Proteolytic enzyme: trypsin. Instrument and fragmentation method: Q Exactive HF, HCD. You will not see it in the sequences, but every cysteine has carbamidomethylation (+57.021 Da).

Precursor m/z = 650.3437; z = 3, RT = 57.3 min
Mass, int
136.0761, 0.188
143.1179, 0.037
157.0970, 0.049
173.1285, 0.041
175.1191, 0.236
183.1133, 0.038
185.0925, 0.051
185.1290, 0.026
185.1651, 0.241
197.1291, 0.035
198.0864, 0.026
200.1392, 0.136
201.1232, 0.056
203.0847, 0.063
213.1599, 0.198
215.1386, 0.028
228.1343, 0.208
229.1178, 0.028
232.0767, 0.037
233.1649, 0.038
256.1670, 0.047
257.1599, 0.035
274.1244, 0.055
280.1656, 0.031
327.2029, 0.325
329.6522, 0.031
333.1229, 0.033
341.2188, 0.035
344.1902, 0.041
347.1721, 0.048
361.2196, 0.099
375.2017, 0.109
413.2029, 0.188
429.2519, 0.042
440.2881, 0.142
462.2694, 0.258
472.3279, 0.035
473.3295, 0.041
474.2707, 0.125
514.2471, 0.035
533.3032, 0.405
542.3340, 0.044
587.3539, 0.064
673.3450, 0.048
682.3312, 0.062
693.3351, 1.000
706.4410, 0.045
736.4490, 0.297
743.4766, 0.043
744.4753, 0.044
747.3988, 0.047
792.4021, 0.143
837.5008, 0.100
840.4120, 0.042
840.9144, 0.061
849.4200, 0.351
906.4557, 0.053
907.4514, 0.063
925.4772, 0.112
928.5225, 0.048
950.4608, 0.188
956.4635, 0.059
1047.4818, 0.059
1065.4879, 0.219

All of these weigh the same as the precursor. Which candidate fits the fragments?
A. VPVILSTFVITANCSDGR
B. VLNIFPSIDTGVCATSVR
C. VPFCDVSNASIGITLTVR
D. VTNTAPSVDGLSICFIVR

Candidate B.

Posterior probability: 99%
Ions assigned: 175.12 [y1], 361.22 [y3], 462.27 [y4], 533.30 [y5], 693.34 [y6], 347.17 [y6++], 792.40 [y7], 849.42 [y8], 950.46 [y9], 1065.49 [y10], 925.48 [y17++], 213.16 [b2], 327.20 [b3], 440.29 [b4], 587.35 [b5], 257.16 [y2-NH3], 344.19 [y3-NH3], 1047.48 [y10-H2O], 185.17 [a2], 157.10 [int GV], 173.13 [int SI-CO], 183.11 [int SI-H2O], 185.09 [int PS], 200.14 [int LN-CO], 201.12 [int SI], 228.13 [int LN], 229.12 [int ID], 232.08 [int CA], 333.12 [int CAT], 341.22 [int LNI], 375.20 [int NIF], 413.20 [int PSID], 514.25 [int PSIDT]